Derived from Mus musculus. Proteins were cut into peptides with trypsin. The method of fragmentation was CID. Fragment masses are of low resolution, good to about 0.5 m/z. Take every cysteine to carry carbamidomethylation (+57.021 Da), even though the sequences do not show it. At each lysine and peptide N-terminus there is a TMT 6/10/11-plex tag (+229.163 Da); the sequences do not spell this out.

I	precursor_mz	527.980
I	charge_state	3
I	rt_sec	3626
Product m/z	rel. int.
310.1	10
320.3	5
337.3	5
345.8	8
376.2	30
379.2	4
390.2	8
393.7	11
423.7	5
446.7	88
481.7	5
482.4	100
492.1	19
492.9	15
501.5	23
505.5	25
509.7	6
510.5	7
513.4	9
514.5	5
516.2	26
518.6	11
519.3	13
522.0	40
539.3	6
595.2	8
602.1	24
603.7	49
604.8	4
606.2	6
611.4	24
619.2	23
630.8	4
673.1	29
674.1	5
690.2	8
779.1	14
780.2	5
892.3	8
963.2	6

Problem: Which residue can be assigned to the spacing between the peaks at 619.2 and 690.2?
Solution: The observed gap, 71.0, agrees with the residue mass of alanine (A), 71.0.

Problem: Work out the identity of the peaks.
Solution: 310.1 = y(3)^2; 345.8 = y(4)^2; 376.2 = y(1); 390.2 = b(5)^2; 393.7 = y(5)-NH3^2 or y(5)-H2O^2; 446.7 = b(6)^2; 482.4 = b(7)^2; 492.1 = b(2); 522.0 = p-H2O^3; 539.3 = b(8)^2; 602.1 = y(3)-NH3; 603.7 = b(9)^2; 619.2 = y(3); 673.1 = y(4)-NH3; 674.1 = y(4)-NH3 M+1; 690.2 = y(4); 779.1 = b(5); 780.2 = b(5) M+1; 892.3 = b(6)

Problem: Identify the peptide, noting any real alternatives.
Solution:
1. VYSSLLANEK - 0.99

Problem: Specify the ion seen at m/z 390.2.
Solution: The peak at m/z 390.2 belongs to b(5)^2, i.e. the first 5 residues (VYSSL), charge 2+.

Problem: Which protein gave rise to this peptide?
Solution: Ubiquitin-protein ligase E3A (Ube3a, O08759), residues 237 to 246.

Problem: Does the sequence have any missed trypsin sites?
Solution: No missed sites.